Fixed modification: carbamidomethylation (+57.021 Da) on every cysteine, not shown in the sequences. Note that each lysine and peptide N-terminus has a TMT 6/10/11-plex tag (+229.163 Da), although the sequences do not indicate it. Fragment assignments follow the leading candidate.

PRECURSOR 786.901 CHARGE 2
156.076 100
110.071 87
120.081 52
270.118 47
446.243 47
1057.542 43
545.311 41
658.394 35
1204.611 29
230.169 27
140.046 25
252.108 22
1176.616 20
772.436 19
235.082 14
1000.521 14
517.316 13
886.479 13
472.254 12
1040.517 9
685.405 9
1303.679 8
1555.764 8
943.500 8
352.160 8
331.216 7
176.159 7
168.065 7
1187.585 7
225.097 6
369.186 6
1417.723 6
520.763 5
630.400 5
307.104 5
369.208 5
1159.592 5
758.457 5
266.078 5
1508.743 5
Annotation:
- y1 +H, 156.076
- y2 +N, 270.118
- y3 +V, 369.186
- b1 +T, 331.216
- b2 +D, 446.243
- b3 +V, 545.311
- b4 +I, 658.394
- b5 +N, 772.436
- b6 +N, 886.479
- b7 +G, 943.500
- b8 +G, 1000.521
- b9 +G, 1057.542
- b10 +F, 1204.611
- b11 +V, 1303.679
- b12 +N, 1417.723
- y2-H2O, 252.108
- y3-NH3, 352.160
- b9-NH3, 1040.517
- b10-NH3, 1187.585
- a3, 517.316
- a4, 630.400
- a10, 1176.616
- Imm-H, 110.071
- Imm-F, 120.081
- tag ion, 230.169
Sequences that fit:
  TDVINNGGGFVNH | 99%
Chemical formula: C65[13C]4H106N19[15N]O22; Share of listed intensity explained: 84%; Bond coverage: 12 of 12; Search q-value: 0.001; Protein: Superoxide dismutase (NEMVEDRAFT_v1g94316, A7RUV6); Residues: 63-75; Organism: Nematostella vectensis; Measured neutral mass: 1571.787 Da; Stretches of unproven order: none

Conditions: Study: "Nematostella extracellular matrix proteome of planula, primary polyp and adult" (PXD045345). Organism(s): Nematostella vectensis. The sample: material: decellularized mesoglea (extracellular matrix). The proteins underwent trypsin digestion. Measurements were performed with Q Exactive as the instrument.